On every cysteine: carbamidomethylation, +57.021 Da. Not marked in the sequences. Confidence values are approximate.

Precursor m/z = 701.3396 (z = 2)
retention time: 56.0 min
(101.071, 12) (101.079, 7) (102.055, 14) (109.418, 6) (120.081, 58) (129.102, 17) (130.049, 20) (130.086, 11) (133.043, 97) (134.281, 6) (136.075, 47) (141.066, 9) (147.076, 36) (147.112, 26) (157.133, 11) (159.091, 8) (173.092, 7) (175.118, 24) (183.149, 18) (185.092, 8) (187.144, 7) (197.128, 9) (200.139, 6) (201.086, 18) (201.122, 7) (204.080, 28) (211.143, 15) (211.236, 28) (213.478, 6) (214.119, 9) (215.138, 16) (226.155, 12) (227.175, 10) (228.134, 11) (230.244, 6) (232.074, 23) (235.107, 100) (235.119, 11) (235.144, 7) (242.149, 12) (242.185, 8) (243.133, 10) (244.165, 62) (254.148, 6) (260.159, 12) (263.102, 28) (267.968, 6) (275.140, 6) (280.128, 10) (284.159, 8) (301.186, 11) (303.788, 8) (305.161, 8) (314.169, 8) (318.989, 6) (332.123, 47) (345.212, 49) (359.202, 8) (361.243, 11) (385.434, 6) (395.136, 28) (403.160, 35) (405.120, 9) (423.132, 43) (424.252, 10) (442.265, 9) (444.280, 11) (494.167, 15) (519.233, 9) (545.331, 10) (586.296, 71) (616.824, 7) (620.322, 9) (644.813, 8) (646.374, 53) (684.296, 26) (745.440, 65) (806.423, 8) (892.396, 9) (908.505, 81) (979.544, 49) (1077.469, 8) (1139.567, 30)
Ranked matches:
* DFCAYVTTVTPK (99%)
Theoretical neutral mass: 1400.6646 Da
Error: +0.0 ppm
Intensity explained: 56%
Protein: 2-hydroxyacyl-CoA lyase 2 (LOC116287539, A0A6P8H390)
Residues: 101-112
Fragment annotation: 235.11 a2, 133.04 C(cam) immonium, 908.51 y8, 745.44 y7, 244.17 y2, 120.08 F immonium, 646.37 y6, 979.54 y9, 345.21 y3, 136.08 Y immonium, 423.13 b3, 1139.57 y10, 263.10 b2, 395.14 a3, 204.08 internal CA-CO, 147.11 y1, 232.07 internal CA, 129.10 y1-H2O, 494.17 b4, 226.16 y2-H2O, 130.09 y1-NH3, 444.28 y4, 545.33 y5, 405.12 b3-H2O, 201.12 internal VT

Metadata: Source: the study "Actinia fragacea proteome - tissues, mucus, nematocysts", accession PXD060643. The sample was obtained from Actinia fragacea. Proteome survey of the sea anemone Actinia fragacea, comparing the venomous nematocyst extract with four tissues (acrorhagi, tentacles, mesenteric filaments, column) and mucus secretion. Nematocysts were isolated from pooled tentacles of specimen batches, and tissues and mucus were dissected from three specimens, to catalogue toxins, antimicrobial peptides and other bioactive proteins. Sample details: material: nematocysts; extract: SDT buffer protein extract, trypsin digest. Cleaved with trypsin. These spectra were measured on Q Exactive HF.